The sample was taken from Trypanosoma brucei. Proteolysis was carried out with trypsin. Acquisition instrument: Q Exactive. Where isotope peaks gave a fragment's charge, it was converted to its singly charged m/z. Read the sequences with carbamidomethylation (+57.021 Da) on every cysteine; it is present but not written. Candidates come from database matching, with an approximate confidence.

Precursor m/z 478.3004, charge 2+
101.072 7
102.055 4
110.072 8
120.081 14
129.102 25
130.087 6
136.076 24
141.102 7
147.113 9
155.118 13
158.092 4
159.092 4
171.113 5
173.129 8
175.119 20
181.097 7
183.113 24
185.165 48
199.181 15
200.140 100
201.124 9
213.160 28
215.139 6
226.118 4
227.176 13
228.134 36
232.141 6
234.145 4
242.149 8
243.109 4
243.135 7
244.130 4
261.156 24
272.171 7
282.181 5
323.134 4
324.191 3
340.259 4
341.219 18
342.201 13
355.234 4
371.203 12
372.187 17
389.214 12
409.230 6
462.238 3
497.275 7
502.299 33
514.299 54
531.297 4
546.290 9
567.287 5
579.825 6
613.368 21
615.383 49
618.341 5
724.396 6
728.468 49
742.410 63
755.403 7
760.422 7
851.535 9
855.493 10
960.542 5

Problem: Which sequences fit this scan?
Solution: NLIILQNK
Conf.: confident, 99%

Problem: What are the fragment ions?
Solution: {"imm Q": 101.072, "y1-H2O": 129.102, "y1-NH3": 130.087, "y1": 147.113, "a2": 200.140, "b2": 228.134, "y2-NH3": 244.130, "y2": 261.156, "b3-NH3": 324.191, "int LII": 340.259, "b3": 341.219, "int ILQ": 355.234, "y3-H2O": 371.203, "y3-NH3": 372.187, "y3": 389.214, "y4": 502.299, "y5": 615.383, "y6": 728.468}

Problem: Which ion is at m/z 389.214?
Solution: Ion y3 is the peak at m/z 389.214: the last 3 residues (QNK), charge 1+.

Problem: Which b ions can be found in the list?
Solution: b2 and b3.

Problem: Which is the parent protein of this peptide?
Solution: protein-synthesizing GTPase (Tb11.01.4830, Q382L1), residues 191 to 198.